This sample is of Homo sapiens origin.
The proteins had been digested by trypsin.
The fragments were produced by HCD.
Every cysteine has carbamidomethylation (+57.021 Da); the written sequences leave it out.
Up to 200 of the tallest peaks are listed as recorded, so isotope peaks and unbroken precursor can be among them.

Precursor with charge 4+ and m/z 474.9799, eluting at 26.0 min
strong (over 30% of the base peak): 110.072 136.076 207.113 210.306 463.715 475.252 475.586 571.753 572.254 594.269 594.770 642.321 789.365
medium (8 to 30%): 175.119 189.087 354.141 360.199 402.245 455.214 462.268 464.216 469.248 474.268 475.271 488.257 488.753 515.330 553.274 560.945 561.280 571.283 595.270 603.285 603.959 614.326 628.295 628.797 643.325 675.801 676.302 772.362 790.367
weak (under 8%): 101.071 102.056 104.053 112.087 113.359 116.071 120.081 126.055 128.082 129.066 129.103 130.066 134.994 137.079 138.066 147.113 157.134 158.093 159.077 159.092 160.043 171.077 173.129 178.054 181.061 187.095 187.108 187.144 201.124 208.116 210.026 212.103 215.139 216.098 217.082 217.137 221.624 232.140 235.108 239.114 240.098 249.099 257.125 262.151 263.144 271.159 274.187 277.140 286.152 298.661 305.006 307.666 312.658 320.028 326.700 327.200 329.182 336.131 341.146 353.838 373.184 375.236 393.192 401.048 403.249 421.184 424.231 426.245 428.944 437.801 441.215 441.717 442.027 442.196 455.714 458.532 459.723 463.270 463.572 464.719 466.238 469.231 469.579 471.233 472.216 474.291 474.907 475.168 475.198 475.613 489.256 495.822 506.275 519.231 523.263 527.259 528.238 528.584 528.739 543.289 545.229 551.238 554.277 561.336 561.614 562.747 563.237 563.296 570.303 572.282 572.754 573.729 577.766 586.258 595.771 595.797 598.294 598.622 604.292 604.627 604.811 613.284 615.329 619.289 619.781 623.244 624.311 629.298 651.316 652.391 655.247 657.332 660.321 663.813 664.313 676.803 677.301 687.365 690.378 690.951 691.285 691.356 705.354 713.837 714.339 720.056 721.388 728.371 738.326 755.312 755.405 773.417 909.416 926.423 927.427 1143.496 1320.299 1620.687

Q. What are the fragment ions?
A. 571.75: y9++; 642.32: b6; 572.25: y9++ isotope; 110.07: H immonium; 789.37: y6; 463.72: y7++; 628.30: y10++; 603.29: y5; 175.12: y1; 643.33: b6 isotope; 488.26: y4; 614.33: a6; 603.96: y15+++; 464.22: y7++ isotope; 560.95: y14+++; 628.80: y10++ isotope; 561.28: y14+++ isotope; 553.27: b5-H2O; 790.37: y6 isotope; 354.14: internal SEH; 189.09: a2; 571.28: b5; 360.20: y3; 373.18: b3; 561.61: y14+++ 2nd isotope; 663.81: y11++; 572.75: y9++ 2nd isotope; 201.12: internal IS; 604.29: y15+++ isotope; 543.29: a5; 102.06: E immonium; 755.41: b7; 624.31: b6-H2O; 173.13: internal IS-CO; 217.08: b2; 471.23: y4-NH3; 586.26: y5-NH3; 926.42: y7; 562.75: y9-H2O++; 519.23: y8-H2O++; 615.33: a6 isotope; 664.31: y11++ isotope; 277.14: b5-H2O++; 312.66: b6-H2O++; 714.34: y12++; 286.15: y2-NH3; 159.09: W immonium; 604.63: y15+++ 2nd isotope; 158.09: y1-NH3; 489.26: y4 isotope; 336.13: internal SEH-H2O; 187.10: b3++; 572.28: b5 isotope; 629.30: y10++ 2nd isotope; 112.09: R-NH3 immonium; 619.78: y10-NH3++; 528.24: y8++; 528.74: y8++ isotope; 927.43: y7 isotope; 426.25: internal RPTA; 563.24: y9-NH3++; 619.29: y10-H2O++; 101.07: Q immonium; 554.28: b5-H2O isotope; 464.72: y7++ 2nd isotope

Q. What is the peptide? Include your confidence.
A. SERPTAISEHWDQGQR
How sure: confident, 99%

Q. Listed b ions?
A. b2, b3, b5, b6 and b7.